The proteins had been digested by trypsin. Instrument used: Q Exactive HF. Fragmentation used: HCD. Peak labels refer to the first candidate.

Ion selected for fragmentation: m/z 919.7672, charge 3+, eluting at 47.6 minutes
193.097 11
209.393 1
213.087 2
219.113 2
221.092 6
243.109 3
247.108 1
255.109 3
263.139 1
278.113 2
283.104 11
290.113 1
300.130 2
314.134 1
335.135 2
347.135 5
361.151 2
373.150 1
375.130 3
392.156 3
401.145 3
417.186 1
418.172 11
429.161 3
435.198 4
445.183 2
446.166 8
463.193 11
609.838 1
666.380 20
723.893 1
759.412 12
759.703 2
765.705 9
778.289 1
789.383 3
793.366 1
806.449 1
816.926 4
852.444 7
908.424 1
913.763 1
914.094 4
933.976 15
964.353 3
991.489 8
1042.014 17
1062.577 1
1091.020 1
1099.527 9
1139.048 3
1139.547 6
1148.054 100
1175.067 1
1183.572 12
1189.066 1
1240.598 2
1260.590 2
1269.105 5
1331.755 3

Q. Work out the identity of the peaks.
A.
1148.054 → y20^2
666.380 → y11^2
1042.014 → y18^2
933.976 → y16^2
759.412 → y13^2
1183.572 → y21^2
193.097 → a2
463.193 → b5
1099.527 → y19^2
446.166 → b5-17
991.489 → y17^2
852.444 → y15^2
1139.547 → y20-17^2
221.092 → b2
1269.105 → y23^2
816.926 → y14^2
435.198 → a5
914.094 → p-17^3
392.156 → b4
1139.048 → y20-18^2
1331.755 → y11
243.109 → int(GNA)
429.161 → int(PDTD)
375.130 → b4-17
445.183 → b5-18
278.113 → b3
1260.590 → y23-17^2
213.087 → int(PD)
1240.598 → y22^2
335.135 → int(YGN)
219.113 → int(AF)
1091.020 → y19-17^2
1175.067 → y21-17^2
1062.577 → y9
723.893 → y12^2
913.763 → p-18^3
806.449 → y7
609.838 → y10^2
314.134 → int(PDT)

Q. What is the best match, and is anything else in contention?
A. GYGNAPDTDYADADLRQQAFQALTR
Reliability: 0.99

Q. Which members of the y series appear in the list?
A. y7, y9, y10, y11, y12, y13, y14, y15, y16, y17, y18, y19, y20, y21, y22 and y23.

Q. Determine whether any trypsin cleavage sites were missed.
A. 1 (after R16).

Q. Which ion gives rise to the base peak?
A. That's y20^2 at m/z 1148.054, in other words the last 20 residues (PDTDYADADLRQQAFQALTR), charge 2+.